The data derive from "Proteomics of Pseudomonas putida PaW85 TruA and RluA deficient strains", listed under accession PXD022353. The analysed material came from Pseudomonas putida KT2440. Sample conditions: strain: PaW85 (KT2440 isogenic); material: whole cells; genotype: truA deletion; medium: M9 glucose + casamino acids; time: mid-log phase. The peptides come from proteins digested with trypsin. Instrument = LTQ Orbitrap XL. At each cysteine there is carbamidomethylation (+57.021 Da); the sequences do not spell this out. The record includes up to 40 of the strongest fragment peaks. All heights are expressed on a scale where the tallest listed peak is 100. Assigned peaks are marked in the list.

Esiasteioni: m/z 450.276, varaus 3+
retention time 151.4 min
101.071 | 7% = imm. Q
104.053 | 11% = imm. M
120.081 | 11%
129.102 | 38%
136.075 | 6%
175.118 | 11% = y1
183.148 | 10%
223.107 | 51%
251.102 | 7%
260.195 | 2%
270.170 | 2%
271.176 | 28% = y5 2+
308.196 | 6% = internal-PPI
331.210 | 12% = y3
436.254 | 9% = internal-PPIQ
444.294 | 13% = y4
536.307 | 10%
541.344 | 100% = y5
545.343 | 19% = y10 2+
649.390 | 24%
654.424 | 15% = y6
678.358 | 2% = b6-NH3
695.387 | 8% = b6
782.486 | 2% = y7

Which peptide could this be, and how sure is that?
MKPPIQLPLGVR 0.99